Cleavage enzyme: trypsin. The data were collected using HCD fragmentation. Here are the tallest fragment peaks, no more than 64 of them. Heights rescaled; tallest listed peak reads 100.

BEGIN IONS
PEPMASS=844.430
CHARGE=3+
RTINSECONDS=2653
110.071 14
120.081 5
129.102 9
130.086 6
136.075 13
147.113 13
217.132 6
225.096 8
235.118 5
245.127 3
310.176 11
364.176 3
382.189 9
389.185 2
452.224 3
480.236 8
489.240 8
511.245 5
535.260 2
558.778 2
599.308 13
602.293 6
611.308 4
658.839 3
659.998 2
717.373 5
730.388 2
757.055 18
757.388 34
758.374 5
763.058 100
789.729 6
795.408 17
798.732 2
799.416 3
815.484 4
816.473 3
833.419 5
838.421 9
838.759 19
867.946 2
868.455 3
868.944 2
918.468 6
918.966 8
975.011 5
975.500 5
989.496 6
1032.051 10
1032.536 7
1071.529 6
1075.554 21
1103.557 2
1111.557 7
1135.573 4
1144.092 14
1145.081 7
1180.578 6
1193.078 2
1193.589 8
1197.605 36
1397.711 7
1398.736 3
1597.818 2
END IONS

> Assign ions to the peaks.
y1+ at 147.113, y2+ at 310.176, y6+ at 758.374, y9+ at 1197.605, y9++ at 599.308, y11+ at 1397.711, y13+ at 1597.818, y13++ at 799.416, y14++ at 867.946, y15++ at 918.468, y16++ at 975.011, y17++ at 1032.051, y18++ at 1075.554, y18+++ at 717.373, y19++ at 1144.092, y19+++ at 763.058, y20+++ at 795.408, b2+ at 245.127, b3+ at 382.189, b9++ at 511.245, b11++ at 611.308, b19++ at 1111.557, b20++ at 1193.078, y1-H2O+ at 129.102, y1-NH3+ at 130.086, y9-NH3+ at 1180.578, y19-NH3++ at 1135.573, b3-H2O+ at 364.176, b10-H2O++ at 558.778, b11-H2O++ at 602.293, b12-H2O++ at 658.839, a2+ at 217.132, parent-H2O+++ at 838.421, parent-NH3+++ at 838.759, HS internal at 225.096, PH internal at 235.118, HSNL internal at 452.224, immonium H at 110.071, immonium F at 120.081, immonium Y at 136.075, y14++ isotope at 868.455, y15++ isotope at 918.966

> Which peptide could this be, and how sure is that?
FPHSNLTHSLSLPWRPSTYYK
Confidence in the match: almost certain